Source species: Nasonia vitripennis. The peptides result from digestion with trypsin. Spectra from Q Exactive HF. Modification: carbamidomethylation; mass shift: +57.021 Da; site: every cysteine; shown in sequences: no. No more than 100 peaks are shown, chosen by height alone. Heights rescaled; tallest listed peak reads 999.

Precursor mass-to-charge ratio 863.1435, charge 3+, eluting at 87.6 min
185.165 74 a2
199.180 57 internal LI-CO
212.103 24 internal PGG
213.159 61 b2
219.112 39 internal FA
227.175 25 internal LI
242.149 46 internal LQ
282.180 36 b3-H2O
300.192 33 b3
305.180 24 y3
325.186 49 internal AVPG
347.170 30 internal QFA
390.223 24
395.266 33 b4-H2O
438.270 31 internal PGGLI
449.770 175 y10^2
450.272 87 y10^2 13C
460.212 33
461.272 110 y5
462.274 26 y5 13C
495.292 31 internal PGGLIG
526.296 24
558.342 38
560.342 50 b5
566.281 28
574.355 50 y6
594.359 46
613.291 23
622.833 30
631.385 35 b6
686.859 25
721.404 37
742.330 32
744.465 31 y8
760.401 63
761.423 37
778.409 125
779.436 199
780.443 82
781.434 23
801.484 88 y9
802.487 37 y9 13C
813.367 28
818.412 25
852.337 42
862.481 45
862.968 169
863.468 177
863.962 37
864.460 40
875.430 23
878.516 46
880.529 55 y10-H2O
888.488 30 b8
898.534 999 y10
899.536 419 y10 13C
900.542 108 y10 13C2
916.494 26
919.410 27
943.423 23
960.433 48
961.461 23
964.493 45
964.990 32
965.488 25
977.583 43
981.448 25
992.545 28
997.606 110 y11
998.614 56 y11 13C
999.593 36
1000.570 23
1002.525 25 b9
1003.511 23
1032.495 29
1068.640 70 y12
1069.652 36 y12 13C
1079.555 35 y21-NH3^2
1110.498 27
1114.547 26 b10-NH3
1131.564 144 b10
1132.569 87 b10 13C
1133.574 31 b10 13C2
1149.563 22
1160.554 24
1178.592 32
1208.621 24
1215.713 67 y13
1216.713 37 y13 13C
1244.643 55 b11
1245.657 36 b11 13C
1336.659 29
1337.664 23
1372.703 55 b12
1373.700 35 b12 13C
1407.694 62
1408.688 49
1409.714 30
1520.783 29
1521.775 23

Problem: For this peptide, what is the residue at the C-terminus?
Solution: Lysine, K.

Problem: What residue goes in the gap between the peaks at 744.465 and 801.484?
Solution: They sit 57.019 apart, and that matches glycine (G) (residue mass 57.021).

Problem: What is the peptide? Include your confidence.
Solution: IVSLFAEQNELQFAVPGGLIGVGTK 0.99

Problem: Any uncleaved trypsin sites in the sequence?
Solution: No site was missed.

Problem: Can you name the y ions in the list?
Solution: y3, y5, y6, y8, y9, y10, y11, y12 and y13.

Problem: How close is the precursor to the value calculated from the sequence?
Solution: The m/z calculates to 863.1425, so the error is +1.1 ppm.